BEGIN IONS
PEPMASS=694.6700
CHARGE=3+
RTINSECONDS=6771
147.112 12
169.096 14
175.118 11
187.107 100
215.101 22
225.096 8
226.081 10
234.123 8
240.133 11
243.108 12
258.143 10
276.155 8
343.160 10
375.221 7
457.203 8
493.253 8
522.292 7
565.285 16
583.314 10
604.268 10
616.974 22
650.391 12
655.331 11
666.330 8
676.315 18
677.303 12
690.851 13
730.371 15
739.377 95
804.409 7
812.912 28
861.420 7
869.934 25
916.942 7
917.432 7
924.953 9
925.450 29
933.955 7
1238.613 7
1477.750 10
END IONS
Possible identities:
  DVQNFPAATDEKDKFVEK at M+1: 90%
Mods: none
Chemical formula: C92H141N23O32
Calculated monoisotopic mass: 2080.0113 Da
Bonds covered: 12 of 17
Organism: Homo sapiens
Neutral mass: 2080.988 Da (M+1 peak)
Stretches of unproven order: D1-V2, T9-D13
Interpreted peaks: y(1) at 147.112, y(2) at 276.155, y(3) at 375.221, y(4) at 522.292, y(5) at 650.391, y(10) at 1238.613, y(11)^2 at 655.331, y(12)^2 at 690.851, y(13) at 1477.750, y(13)^2 at 739.377, y(14)^2 at 812.912, y(15)^2 at 869.934, y(16)^2 at 933.955, b(2) at 215.101, b(3) at 343.160, b(4) at 457.203, b(5) at 604.268, y(2)-18 at 258.143, y(13)-18^2 at 730.371, y(14)-17^2 at 804.409, y(15)-17^2 at 861.420, y(16)-18^2 at 924.953, y(16)-17^2 at 925.450, a(2) at 187.107, int. PA at 169.096, int. PAA at 240.133, int. QN at 243.108

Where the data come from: In terms of species, the sample is from Homo sapiens. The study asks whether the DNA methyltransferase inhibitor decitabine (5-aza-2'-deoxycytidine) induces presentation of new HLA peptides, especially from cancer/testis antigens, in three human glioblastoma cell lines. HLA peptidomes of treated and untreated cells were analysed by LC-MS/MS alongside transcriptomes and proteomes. Sample conditions: material: glioblastoma cell line cells. Dissociation method: HCD.